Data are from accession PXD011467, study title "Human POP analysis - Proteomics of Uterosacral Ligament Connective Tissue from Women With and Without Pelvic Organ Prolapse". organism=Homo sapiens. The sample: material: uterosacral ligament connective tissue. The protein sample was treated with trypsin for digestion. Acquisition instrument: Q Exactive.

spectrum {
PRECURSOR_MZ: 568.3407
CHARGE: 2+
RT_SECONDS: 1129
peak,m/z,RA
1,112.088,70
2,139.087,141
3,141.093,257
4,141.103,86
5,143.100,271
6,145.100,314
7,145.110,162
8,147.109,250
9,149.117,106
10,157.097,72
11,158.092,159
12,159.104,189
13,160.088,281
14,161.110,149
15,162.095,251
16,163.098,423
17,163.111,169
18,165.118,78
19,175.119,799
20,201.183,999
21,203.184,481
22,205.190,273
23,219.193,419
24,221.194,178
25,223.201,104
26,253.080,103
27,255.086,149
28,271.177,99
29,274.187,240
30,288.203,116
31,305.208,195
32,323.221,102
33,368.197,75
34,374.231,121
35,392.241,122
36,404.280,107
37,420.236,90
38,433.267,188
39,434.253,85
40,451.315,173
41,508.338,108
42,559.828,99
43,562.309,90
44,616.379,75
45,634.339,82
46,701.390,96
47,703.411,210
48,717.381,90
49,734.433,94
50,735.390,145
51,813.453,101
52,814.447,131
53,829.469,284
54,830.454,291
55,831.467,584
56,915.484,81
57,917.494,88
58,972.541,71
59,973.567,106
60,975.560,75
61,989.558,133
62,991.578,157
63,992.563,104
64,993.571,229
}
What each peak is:
y(1) +R 175.119
y(2) +L 288.203
y(5) +NTI 616.379
y(6) +S 703.411
b(1) +[+304.2054]-Q 433.267
b(4) +SNT 735.390
y(1)-17 158.092
y(2)-17 271.177
b(4)-18 717.381
prec-17(2+) 559.828
immonium R-17 112.088
Match: [+304.2054]-QSNTILR (prob. 99%)
Modified residues: an iTRAQ 8-plex tag on the N-terminus | Elemental formula: C41[13C]7H86N15[15N]O15 | Calculated monoisotopic mass: 1134.6664 Da | Explained intensity: 17% | From protein: Glutathione S-transferase P (GSTP1, P09211) | Peptide ends: one end was not made by the enzyme | Residues the ladder does not order: N3-T4